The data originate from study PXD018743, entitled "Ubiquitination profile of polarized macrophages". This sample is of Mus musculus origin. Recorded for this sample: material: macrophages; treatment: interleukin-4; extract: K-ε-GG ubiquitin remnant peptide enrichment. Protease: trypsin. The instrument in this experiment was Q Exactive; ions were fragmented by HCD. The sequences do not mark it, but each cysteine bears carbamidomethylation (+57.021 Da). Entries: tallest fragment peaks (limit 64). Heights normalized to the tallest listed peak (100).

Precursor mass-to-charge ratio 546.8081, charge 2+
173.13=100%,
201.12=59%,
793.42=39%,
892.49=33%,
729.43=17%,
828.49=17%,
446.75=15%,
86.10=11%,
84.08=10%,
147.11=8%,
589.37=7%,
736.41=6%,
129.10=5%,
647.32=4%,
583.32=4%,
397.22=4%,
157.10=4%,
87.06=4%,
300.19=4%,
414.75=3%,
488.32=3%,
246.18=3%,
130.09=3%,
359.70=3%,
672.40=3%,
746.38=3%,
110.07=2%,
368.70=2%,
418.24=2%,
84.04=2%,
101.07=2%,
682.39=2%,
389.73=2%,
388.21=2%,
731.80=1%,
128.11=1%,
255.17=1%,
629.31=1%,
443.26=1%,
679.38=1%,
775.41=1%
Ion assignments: 147.11 y1 +K; 246.18 y2 +V; 488.32 y3 +K[GG]; 589.37 y4 +T; 736.41 y5 +M[Oxidation]; 368.70 y5^2+; 793.42 y6 +G; 397.22 y6^2+; 892.49 y7 +V; 446.75 y7^2+; 201.12 b2 +SI; 300.19 b3 +V; 129.10 y1-H2O; 130.09 y1-NH3; 359.70 y5-H2O^2+; 729.43 y6-CH4SO; 775.41 y6-H2O; 388.21 y6-H2O^2+; 828.49 y7-CH4SO; 414.75 y7-CH4SO^2+; 173.13 a2; 157.10 int. VG; 443.26 int. TK[GG]V; 84.08 imm(K-NH3); 86.10 imm(L/I)
Rank 1: SIVGM[Oxidation]TK[GG]VK
How sure: 99%
Elemental formula: C46H85N13O15S
Error: +0.7 ppm
Cleavages seen: 7 of 8
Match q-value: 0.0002
From protein: Sorting nexin-2 (Snx2, Q9CWK8)
Location: 212-220
Protein's organism: Mus musculus
Measured neutral mass: 1091.602 Da
Residues whose order the peaks leave open: S1-I2